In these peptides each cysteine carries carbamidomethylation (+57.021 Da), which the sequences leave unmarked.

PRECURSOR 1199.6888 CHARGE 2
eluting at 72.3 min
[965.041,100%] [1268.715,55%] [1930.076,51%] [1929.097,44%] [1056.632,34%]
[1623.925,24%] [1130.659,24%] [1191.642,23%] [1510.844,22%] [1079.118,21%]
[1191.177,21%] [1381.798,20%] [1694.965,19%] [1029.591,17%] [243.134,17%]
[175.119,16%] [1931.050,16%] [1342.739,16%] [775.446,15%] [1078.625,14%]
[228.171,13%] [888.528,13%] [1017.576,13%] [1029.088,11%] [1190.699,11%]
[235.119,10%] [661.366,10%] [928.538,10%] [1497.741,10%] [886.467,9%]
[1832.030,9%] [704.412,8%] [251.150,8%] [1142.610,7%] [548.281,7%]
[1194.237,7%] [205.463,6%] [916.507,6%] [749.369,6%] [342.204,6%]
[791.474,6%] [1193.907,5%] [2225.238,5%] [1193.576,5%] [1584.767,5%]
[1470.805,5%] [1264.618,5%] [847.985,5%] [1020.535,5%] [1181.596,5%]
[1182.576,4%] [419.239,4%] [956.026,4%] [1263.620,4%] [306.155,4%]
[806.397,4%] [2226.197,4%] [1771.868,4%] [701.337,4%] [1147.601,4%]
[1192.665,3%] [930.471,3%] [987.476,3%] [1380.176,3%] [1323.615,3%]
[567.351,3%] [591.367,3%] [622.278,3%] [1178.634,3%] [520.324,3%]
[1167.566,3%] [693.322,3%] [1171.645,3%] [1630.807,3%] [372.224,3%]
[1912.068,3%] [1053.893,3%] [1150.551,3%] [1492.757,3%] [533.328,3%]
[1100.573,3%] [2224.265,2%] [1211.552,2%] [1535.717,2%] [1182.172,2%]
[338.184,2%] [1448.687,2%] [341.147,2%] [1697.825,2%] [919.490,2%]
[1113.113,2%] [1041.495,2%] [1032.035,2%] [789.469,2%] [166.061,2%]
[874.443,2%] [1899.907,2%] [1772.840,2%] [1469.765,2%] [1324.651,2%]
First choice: LEVKPHALELPDKHSLAFVVR
Confidence: 99%
Modifications: none | Formula: C111H180N30O29 | Theoretical neutral mass: 2397.3532 Da | Explained intensity: 67% | Order not fixed by the main ion series: L1-E2, S15-L16, F18-V20
Fragment ions:
m/z 965.041: y17++
m/z 1268.715: y11+
m/z 1929.097: y17+
m/z 1056.632: y9+
m/z 1623.925: y14+
m/z 1130.659: b10+
m/z 1510.844: y13+
m/z 1079.118: y19++ isotope
m/z 1191.177: parent-NH3++
m/z 1381.798: y12+
m/z 1694.965: y15+
m/z 1029.591: y18++ isotope
m/z 243.134: b2+
m/z 175.119: y1+
m/z 1342.739: b12+
m/z 775.446: b7+
m/z 1078.625: y19++
m/z 228.171: int. VK
m/z 888.528: b8+
m/z 1017.576: b9+
m/z 1029.088: y18++
m/z 235.119: int. PH
m/z 661.366: int. PHALEL
m/z 928.538: y8+
m/z 1832.030: y16+
m/z 704.412: b6+
m/z 548.281: int. PHALE
m/z 916.507: y16++
m/z 342.204: b3+
m/z 791.474: y7+
m/z 847.985: y15++
m/z 419.239: int. PHAL
m/z 956.026: y17-H2O++
m/z 306.155: int. PHA
m/z 567.351: b5+
m/z 591.367: y5+
m/z 520.324: y4+
m/z 1171.645: y10+
m/z 1912.068: y17-NH3+
m/z 2224.265: b20+
m/z 338.184: int. HSL

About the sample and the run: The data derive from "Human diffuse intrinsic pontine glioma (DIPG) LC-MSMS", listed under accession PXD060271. The sample analysed here came from Homo sapiens. The enzyme used for digestion was trypsin. Fragmentation: HCD; instrument: Q Exactive HF.